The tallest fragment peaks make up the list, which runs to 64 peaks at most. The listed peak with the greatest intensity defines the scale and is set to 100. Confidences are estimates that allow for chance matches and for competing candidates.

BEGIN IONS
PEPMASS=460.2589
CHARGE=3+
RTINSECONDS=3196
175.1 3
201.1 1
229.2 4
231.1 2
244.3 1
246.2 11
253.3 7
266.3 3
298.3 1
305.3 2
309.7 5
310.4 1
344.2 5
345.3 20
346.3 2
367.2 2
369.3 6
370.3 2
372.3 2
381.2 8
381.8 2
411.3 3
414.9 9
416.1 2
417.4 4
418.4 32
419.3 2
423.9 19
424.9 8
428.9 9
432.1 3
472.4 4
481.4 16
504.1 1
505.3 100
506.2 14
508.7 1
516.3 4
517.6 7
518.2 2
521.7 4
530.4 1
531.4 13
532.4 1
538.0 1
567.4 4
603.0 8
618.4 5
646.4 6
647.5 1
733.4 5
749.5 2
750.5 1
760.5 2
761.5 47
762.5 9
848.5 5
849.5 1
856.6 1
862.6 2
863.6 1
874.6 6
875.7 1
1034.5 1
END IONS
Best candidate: (+304.21)-ILDDIC(+57.02)VAR
Estimated confidence: very strong, 99%
Modified residues: an iTRAQ 8-plex tag on the N-terminus and carbamidomethylation on C6
Theoretical neutral mass: 1377.7593 Da
Bond coverage: 8 of 8
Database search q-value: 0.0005
Precursor neutral mass: 1377.755 Da
Ions assigned: y4 505.3 | b4 761.5 | b1 418.4 | y3 345.3 | y8++ 481.4 | y4 iso1 506.2 | b2 531.4 | y2 246.2 | b5-H2O++ 428.9 | b4 iso1 762.5 | b4++ 381.2 | b8++ 603.0 | y4++ 253.3 | b5 874.6 | b3 646.4 | y5 618.4 | y7 848.5 | y6 733.4 | y5++ 309.7 | y8-H2O++ 472.4 | b7++ 567.4 | y2-NH3 229.2 | y1 175.1 | b1 iso1 419.3 | y6++ 367.2 | b5 iso1 875.7 | y7 iso1 849.5 | b3 iso1 647.5 | b2 iso1 532.4

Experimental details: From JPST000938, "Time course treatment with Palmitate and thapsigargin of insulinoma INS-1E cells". The biological material was derived from Rattus rattus. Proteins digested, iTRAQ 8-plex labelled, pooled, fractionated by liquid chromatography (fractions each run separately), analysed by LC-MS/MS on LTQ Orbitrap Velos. Experimental condition: material: INS-1E insulinoma cells; strain: INS-1E. Digestion was done with trypsin. Mass spectrometer: LTQ Orbitrap Velos. Fragmentation method: CID. Fragment tolerance: 0.5 m/z.